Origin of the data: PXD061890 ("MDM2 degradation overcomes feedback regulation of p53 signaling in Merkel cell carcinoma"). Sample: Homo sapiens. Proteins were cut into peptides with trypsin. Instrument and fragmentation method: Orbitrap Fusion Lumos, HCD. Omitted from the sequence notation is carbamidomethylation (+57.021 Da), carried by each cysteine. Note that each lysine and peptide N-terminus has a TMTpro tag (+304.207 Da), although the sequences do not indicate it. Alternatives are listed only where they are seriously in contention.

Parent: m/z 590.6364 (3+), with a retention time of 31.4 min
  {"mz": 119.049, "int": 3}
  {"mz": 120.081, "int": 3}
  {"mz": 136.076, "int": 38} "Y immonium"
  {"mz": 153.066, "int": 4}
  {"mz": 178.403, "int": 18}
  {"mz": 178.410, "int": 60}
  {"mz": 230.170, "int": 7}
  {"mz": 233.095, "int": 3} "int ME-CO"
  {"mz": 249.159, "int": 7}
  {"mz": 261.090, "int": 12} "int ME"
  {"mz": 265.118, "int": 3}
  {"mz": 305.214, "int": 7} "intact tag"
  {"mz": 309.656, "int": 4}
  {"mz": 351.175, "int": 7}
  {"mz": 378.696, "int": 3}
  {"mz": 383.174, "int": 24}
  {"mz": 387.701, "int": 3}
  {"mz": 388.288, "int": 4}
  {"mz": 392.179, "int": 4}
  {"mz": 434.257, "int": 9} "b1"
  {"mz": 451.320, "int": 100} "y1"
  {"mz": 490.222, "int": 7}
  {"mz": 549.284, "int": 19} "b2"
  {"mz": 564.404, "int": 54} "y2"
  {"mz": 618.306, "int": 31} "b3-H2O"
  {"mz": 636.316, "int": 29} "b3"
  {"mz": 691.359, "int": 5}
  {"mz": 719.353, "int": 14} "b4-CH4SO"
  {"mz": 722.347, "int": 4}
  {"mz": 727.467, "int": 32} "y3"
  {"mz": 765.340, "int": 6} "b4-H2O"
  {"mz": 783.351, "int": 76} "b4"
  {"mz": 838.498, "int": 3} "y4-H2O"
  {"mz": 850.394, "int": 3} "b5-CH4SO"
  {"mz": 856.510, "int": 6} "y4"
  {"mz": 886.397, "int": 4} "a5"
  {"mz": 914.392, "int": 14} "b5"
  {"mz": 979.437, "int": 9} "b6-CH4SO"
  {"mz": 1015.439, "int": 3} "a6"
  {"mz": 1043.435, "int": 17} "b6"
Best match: EDSM[+15.9949]MEYLK
P(correct): 99%
Alternatives: n/a
Elemental formula: C64[13C]14H126N12[15N]4O25S2
Calculated mass: 1768.8873 Da
Error: +0.1 ppm
Bonds covered: 8 of 8
Protein match: Radixin (RDX, P35241)
Location: 185-193
Organism: Homo sapiens